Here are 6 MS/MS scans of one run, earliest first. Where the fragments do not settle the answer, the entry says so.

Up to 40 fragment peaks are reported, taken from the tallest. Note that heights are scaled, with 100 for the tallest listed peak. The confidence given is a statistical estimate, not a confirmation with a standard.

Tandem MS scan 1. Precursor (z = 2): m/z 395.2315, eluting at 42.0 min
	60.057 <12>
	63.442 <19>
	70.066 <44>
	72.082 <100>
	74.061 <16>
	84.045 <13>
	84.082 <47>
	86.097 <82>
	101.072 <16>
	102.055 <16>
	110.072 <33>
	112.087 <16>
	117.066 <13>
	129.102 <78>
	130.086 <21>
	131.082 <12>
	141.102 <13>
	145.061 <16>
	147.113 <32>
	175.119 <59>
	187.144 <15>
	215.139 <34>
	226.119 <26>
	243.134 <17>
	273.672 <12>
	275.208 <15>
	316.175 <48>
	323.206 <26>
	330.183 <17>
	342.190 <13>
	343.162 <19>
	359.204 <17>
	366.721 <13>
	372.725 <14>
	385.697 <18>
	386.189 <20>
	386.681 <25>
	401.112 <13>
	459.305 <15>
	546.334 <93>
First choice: GSVSK(cam)VR
Match confidence: medium, 75%
Fragment ions:
	60.057 <12> <unassigned>
	63.442 <19> <unassigned>
	70.066 <44> <unassigned>
	72.082 <100> <immonium V>
	74.061 <16> <unassigned>
	84.045 <13> <unassigned>
	84.082 <47> <unassigned>
	86.097 <82> <unassigned>
	101.072 <16> <unassigned>
	102.055 <16> <unassigned>
	110.072 <33> <unassigned>
	112.087 <16> <immonium R-NH3>
	117.066 <13> <a2>
	129.102 <78> <unassigned>
	130.086 <21> <unassigned>
	131.082 <12> <unassigned>
	141.102 <13> <unassigned>
	145.061 <16> <b2>
	147.113 <32> <unassigned>
	175.119 <59> <y1>
	187.144 <15> <unassigned>
	215.139 <34> <unassigned>
	226.119 <26> <b3-H2O>
	243.134 <17> <unassigned>
	273.672 <12> <y4^2+>
	275.208 <15> <unassigned>
	316.175 <48> <unassigned>
	323.206 <26> <y5^2+>
	330.183 <17> <unassigned>
	342.190 <13> <unassigned>
	343.162 <19> <unassigned>
	359.204 <17> <unassigned>
	366.721 <13> <y6^2+>
	372.725 <14> <unassigned>
	385.697 <18> <unassigned>
	386.189 <20> <unassigned>
	386.681 <25> <unassigned>
	401.112 <13> <unassigned>
	459.305 <15> <y3>
	546.334 <93> <y4>

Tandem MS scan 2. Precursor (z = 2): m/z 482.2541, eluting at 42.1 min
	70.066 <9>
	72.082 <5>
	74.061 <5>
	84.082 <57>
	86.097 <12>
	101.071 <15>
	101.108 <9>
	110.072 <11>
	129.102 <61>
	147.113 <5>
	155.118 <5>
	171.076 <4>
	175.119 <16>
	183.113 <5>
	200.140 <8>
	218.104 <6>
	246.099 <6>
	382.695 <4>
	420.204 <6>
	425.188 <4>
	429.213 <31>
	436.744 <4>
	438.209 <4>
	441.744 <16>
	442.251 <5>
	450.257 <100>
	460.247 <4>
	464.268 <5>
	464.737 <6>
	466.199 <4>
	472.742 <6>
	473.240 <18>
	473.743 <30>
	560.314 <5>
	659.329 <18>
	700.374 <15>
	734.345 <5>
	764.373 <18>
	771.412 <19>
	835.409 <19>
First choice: KAGM(ox)NTVAR
Match confidence: high, 99%
PTMs: oxidation on M4
Residues the ladder does not order: G3-M4, N5-A8
Fragment ions:
	70.066 <9> <unassigned>
	72.082 <5> <immonium V>
	74.061 <5> <immonium T>
	84.082 <57> <immonium K-NH3>
	86.097 <12> <unassigned>
	101.071 <15> <unassigned>
	101.108 <9> <a1>
	110.072 <11> <unassigned>
	129.102 <61> <unassigned>
	147.113 <5> <unassigned>
	155.118 <5> <unassigned>
	171.076 <4> <unassigned>
	175.119 <16> <y1>
	183.113 <5> <b2-NH3>
	200.140 <8> <b2>
	218.104 <6> <unassigned>
	246.099 <6> <unassigned>
	382.695 <4> <unassigned>
	420.204 <6> <unassigned>
	425.188 <4> <unassigned>
	429.213 <31> <unassigned>
	436.744 <4> <unassigned>
	438.209 <4> <unassigned>
	441.744 <16> <unassigned>
	442.251 <5> <unassigned>
	450.257 <100> <parent-CH4SO^2+>
	460.247 <4> <unassigned>
	464.268 <5> <unassigned>
	464.737 <6> <unassigned>
	466.199 <4> <unassigned>
	472.742 <6> <unassigned>
	473.240 <18> <unassigned>
	473.743 <30> <parent-NH3^2+>
	560.314 <5> <y5>
	659.329 <18> <unassigned>
	700.374 <15> <y7-CH4SO>
	734.345 <5> <unassigned>
	764.373 <18> <y7>
	771.412 <19> <y8-CH4SO>
	835.409 <19> <y8>

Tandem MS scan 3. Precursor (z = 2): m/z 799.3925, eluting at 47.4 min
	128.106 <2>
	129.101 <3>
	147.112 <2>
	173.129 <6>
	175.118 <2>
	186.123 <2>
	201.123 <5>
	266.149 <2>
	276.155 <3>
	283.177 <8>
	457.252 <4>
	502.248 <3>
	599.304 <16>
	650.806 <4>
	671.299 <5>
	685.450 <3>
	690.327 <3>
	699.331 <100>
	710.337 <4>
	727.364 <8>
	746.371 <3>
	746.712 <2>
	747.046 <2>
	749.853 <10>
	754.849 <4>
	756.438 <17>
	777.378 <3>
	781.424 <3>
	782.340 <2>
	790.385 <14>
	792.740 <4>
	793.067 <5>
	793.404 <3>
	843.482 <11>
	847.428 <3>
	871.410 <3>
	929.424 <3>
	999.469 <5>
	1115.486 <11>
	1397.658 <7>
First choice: VTPK(cam)GESDQPPEEK
Match confidence: medium, 70%
Fragment ions:
	128.106 <2> <unassigned>
	129.101 <3> <y1-H2O>
	147.112 <2> <y1>
	173.129 <6> <a2>
	175.118 <2> <unassigned>
	186.123 <2> <unassigned>
	201.123 <5> <b2>
	266.149 <2> <unassigned>
	276.155 <3> <y2>
	283.177 <8> <internal-PK(cam)>
	457.252 <4> <unassigned>
	502.248 <3> <y4>
	599.304 <16> <y5>
	650.806 <4> <y11^2+>
	671.299 <5> <internal-PK(cam)GESD>
	685.450 <3> <unassigned>
	690.327 <3> <y12-H2O^2+>
	699.331 <100> <y12^2+>
	710.337 <4> <y6-NH3>
	727.364 <8> <y6>
	746.371 <3> <unassigned>
	746.712 <2> <unassigned>
	747.046 <2> <unassigned>
	749.853 <10> <y13^2+>
	754.849 <4> <unassigned>
	756.438 <17> <unassigned>
	777.378 <3> <unassigned>
	781.424 <3> <unassigned>
	782.340 <2> <unassigned>
	790.385 <14> <parent-H2O^2+>
	792.740 <4> <unassigned>
	793.067 <5> <unassigned>
	793.404 <3> <unassigned>
	843.482 <11> <unassigned>
	847.428 <3> <unassigned>
	871.410 <3> <b8>
	929.424 <3> <y8>
	999.469 <5> <b9>
	1115.486 <11> <y10>
	1397.658 <7> <y12>

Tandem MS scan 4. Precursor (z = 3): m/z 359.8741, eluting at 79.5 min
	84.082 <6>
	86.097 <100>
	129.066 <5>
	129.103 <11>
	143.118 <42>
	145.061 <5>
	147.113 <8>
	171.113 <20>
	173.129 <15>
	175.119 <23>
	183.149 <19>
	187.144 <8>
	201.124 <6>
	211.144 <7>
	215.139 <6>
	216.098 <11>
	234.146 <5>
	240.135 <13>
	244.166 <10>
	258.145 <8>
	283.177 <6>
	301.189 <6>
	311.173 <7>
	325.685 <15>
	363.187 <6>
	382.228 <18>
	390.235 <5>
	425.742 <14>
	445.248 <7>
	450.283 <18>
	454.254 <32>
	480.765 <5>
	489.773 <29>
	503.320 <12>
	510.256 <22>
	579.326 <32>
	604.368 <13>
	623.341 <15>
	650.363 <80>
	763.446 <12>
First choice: VAGSIAEFKR
Match confidence: high, 99%
PTMs: none
Residues the ladder does not order: F8-K9
Fragment ions:
	84.082 <6> <immonium K-NH3>
	86.097 <100> <immonium L/I>
	129.066 <5> <internal-AG>
	129.103 <11> <unassigned>
	143.118 <42> <a2>
	145.061 <5> <internal-GS>
	147.113 <8> <unassigned>
	171.113 <20> <b2>
	173.129 <15> <internal-SI-CO>
	175.119 <23> <y1>
	183.149 <19> <unassigned>
	187.144 <8> <unassigned>
	201.124 <6> <internal-SI>
	211.144 <7> <unassigned>
	215.139 <6> <unassigned>
	216.098 <11> <internal-AGS>
	234.146 <5> <unassigned>
	240.135 <13> <internal-GSI-H2O>
	244.166 <10> <unassigned>
	258.145 <8> <internal-GSI>
	283.177 <6> <unassigned>
	301.189 <6> <unassigned>
	311.173 <7> <unassigned>
	325.685 <15> <y5^2+>
	363.187 <6> <unassigned>
	382.228 <18> <y6^2+>
	390.235 <5> <unassigned>
	425.742 <14> <y7^2+>
	445.248 <7> <y8-H2O^2+>
	450.283 <18> <y3>
	454.254 <32> <y8^2+>
	480.765 <5> <y9-H2O^2+>
	489.773 <29> <y9^2+>
	503.320 <12> <unassigned>
	510.256 <22> <unassigned>
	579.326 <32> <y4>
	604.368 <13> <unassigned>
	623.341 <15> <unassigned>
	650.363 <80> <y5>
	763.446 <12> <y6>

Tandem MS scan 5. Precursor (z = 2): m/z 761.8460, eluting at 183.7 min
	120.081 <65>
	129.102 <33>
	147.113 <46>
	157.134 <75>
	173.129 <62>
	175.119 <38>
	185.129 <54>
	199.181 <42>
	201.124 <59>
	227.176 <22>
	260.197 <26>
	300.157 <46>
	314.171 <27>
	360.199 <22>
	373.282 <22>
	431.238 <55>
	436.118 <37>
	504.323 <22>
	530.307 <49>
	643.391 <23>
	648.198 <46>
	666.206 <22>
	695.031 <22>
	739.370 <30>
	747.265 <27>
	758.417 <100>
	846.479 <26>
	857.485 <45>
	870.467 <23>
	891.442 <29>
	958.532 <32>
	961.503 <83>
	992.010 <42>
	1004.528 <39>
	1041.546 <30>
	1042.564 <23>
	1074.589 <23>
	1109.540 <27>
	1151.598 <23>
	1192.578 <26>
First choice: C(pyrocam)YEETVDIVAANR
Match confidence: medium, 70%
Fragment ions:
	120.081 <65> <unassigned>
	129.102 <33> <unassigned>
	147.113 <46> <unassigned>
	157.134 <75> <unassigned>
	173.129 <62> <unassigned>
	175.119 <38> <y1>
	185.129 <54> <unassigned>
	199.181 <42> <unassigned>
	201.124 <59> <unassigned>
	227.176 <22> <unassigned>
	260.197 <26> <unassigned>
	300.157 <46> <unassigned>
	314.171 <27> <unassigned>
	360.199 <22> <y3>
	373.282 <22> <unassigned>
	431.238 <55> <y4>
	436.118 <37> <b3>
	504.323 <22> <unassigned>
	530.307 <49> <y5>
	643.391 <23> <y6>
	648.198 <46> <b5-H2O>
	666.206 <22> <b5>
	695.031 <22> <unassigned>
	739.370 <30> <unassigned>
	747.265 <27> <b6-H2O>
	758.417 <100> <y7>
	846.479 <26> <unassigned>
	857.485 <45> <y8>
	870.467 <23> <unassigned>
	891.442 <29> <unassigned>
	958.532 <32> <y9>
	961.503 <83> <unassigned>
	992.010 <42> <unassigned>
	1004.528 <39> <unassigned>
	1041.546 <30> <unassigned>
	1042.564 <23> <unassigned>
	1074.589 <23> <unassigned>
	1109.540 <27> <unassigned>
	1151.598 <23> <unassigned>
	1192.578 <26> <unassigned>

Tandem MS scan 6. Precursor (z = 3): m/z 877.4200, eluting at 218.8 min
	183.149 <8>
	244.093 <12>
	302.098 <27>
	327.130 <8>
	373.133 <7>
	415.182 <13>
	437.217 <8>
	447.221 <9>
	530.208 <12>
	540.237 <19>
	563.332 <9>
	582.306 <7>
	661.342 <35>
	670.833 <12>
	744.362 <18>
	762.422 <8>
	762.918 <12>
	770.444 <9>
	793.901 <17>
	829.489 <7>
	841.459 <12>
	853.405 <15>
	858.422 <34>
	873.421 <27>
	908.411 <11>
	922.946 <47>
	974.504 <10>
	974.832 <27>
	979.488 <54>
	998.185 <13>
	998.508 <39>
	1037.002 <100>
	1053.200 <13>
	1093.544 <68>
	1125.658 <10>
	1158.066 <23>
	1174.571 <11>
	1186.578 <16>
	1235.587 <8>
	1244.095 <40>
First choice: AAN(deam)GELDLEEVFYLRPVGDYSDR isolated at M+1
Match confidence: fairly high, 90%
PTMs: deamidation on N3
Residues the ladder does not order: Y13-R15, P16-D19, Y20-R23
Fragment ions:
	183.149 <8> <unassigned>
	244.093 <12> <internal-AN(deam)G>
	302.098 <27> <internal-N(deam)GE>
	327.130 <8> <unassigned>
	373.133 <7> <internal-AN(deam)GE>
	415.182 <13> <internal-N(deam)GEL>
	437.217 <8> <unassigned>
	447.221 <9> <unassigned>
	530.208 <12> <unassigned>
	540.237 <19> <y4>
	563.332 <9> <unassigned>
	582.306 <7> <unassigned>
	661.342 <35> <unassigned>
	670.833 <12> <y11^2+>
	744.362 <18> <y12^2+>
	762.422 <8> <unassigned>
	762.918 <12> <unassigned>
	770.444 <9> <unassigned>
	793.901 <17> <y13^2+>
	829.489 <7> <unassigned>
	841.459 <12> <unassigned>
	853.405 <15> <y22^3+>
	858.422 <34> <y14^2+>
	873.421 <27> <unassigned>
	908.411 <11> <y8>
	922.946 <47> <y15^2+>
	974.504 <10> <unassigned>
	974.832 <27> <unassigned>
	979.488 <54> <y16^2+>
	998.185 <13> <unassigned>
	998.508 <39> <unassigned>
	1037.002 <100> <y17^2+>
	1053.200 <13> <unassigned>
	1093.544 <68> <y18^2+>
	1125.658 <10> <unassigned>
	1158.066 <23> <y19^2+>
	1174.571 <11> <unassigned>
	1186.578 <16> <y20^2+>
	1235.587 <8> <y21-NH3^2+>
	1244.095 <40> <y21^2+>

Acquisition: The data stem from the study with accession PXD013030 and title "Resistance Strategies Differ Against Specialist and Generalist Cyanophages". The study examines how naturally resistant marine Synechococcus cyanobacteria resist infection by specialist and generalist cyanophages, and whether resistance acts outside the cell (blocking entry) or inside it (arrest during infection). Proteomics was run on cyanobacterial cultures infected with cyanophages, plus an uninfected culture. Conditions of this sample: organism: Synechococcus; treatment: cyanophage infection. The digest was prepared with trypsin. Fragmentation by HCD; spectra measured on Q Exactive.